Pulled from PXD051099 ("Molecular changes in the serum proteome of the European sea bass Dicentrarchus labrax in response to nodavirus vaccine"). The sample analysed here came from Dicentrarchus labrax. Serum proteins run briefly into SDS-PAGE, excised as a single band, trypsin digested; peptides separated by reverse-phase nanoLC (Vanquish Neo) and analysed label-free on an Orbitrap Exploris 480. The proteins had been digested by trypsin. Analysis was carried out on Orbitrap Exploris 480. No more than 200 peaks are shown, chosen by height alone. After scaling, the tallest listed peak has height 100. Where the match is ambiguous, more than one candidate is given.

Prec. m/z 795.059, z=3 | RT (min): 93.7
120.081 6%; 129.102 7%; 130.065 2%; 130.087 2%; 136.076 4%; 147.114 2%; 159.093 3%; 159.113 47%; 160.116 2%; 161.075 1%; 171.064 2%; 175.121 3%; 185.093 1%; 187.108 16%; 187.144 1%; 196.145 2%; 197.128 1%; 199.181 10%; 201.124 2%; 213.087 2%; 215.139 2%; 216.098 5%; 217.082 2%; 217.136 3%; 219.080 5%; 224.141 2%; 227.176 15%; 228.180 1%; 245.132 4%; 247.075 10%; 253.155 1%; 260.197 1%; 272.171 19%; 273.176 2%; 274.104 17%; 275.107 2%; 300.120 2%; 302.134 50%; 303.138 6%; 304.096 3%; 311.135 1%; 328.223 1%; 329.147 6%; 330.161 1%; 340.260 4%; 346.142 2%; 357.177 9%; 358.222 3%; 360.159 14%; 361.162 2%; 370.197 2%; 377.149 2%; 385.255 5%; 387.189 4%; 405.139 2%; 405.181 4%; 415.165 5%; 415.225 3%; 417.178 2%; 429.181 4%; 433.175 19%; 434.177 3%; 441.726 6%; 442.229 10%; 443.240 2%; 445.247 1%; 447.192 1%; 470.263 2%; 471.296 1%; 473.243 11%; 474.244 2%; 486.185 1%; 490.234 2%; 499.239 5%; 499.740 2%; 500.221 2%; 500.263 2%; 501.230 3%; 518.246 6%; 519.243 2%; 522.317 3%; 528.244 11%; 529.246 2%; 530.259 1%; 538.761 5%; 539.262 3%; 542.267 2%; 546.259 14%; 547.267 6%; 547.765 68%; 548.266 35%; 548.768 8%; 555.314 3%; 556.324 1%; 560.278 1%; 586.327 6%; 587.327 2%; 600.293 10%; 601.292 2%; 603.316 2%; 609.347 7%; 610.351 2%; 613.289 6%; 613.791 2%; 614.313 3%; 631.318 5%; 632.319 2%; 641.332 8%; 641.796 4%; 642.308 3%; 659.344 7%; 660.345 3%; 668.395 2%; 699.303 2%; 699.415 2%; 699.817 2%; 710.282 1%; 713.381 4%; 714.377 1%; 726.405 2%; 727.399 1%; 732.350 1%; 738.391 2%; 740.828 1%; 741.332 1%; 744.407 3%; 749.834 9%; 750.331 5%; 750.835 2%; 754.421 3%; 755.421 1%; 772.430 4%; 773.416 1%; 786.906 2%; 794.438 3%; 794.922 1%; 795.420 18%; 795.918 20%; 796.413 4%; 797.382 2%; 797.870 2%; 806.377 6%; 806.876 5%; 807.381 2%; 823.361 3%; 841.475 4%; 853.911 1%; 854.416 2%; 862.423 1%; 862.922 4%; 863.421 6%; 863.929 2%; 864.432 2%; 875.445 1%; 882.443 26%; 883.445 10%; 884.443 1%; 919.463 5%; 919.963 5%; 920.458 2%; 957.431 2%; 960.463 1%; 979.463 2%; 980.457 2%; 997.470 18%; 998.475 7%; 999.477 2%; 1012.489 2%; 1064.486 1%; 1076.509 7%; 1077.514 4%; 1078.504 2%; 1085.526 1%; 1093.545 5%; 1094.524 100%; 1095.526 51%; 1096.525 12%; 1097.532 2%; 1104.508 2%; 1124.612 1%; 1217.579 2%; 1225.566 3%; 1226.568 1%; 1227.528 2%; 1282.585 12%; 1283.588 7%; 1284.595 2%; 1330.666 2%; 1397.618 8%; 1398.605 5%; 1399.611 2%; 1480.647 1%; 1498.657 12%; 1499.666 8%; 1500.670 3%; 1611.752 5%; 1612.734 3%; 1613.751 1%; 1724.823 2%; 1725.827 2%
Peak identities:
159.11,a2
160.12,a2+i
175.12,y1
185.09,int PN[Deamidated]-CO
187.11,b2
187.14,int LT-CO
197.13,int LT-H2O
199.18,int II-CO
213.09,int PN[Deamidated]
215.14,int LT
217.08,int TD
217.14,int MI-CO
219.08,int DM-CO
227.18,int II
228.18,int II+i
245.13,int MI
247.08,int DM
272.17,y2
273.18,y2+i
274.10,int TDG
275.11,int TDG+i
300.12,int PN[Deamidated]S
302.13,b3
303.14,b3+i
304.10,int DGM
328.22,int LLT
340.26,int IIL
346.14,int VDM
360.16,int DMI
361.16,int DMI+i
385.26,y3
387.19,int LTDG
405.18,a4
415.17,b4-H2O
433.18,b4
434.18,b4+i
441.73,y8^2
473.24,int DMII
474.24,int DMII+i
486.19,int PN[Deamidated]SGE
490.23,y9-H2O^2
499.24,y9^2
499.74,y9^2+i
522.32,y4
528.24,b5-H2O
529.25,b5-H2O+i
538.76,y10-H2O^2
539.26,y10-H2O^2+i
546.26,b5
547.27,b5+i
547.77,y10^2
548.27,y10^2+i
548.77,y10^2+2i
609.35,y5
610.35,y5+i
613.29,y11^2
613.79,y11^2+i
641.33,b6-H2O
641.80,y12^2
659.34,b6
660.35,b6+i
699.30,y13^2
738.39,y6
740.83,y14-H2O^2
741.33,y14-H2O^2+i
749.83,y14^2
750.33,y14^2+i
750.84,y14^2+2i
754.42,b7-H2O
755.42,b7-H2O+i
772.43,b7
797.87,y15-NH3^2
806.38,y15^2
806.88,y15^2+i
807.38,y15^2+2i
853.91,y16-H2O^2
854.42,y16-H2O^2+i
862.92,y16^2
863.42,y16^2+i
863.93,y16^2+2i
864.43,y16^2+3i
882.44,y8
883.45,y8+i
884.44,y8+2i
919.46,y17^2
919.96,y17^2+i
920.46,y17^2+2i
979.46,y9-H2O
997.47,y9
998.48,y9+i
999.48,y9+2i
1076.51,y10-H2O
1077.51,y10-H2O+i
1094.52,y10
1095.53,y10+i
1096.53,y10+2i
1097.53,y10+3i
1225.57,y11
1226.57,y11+i
1282.59,y12
1283.59,y12+i
1284.60,y12+2i
1397.62,y13
1480.65,y14-H2O
1498.66,y14
1499.67,y14+i
1500.67,y14+2i
1611.75,y15
1724.82,y16
1725.83,y16+i
Best candidate: SVDMIILLTDGMPN[Deamidated]SGESHLPR
Certainty: 0.99
Calculated monoisotopic mass: 2382.1559 Da
Matched intensity: 77%
Neutral mass: 2382.155 Da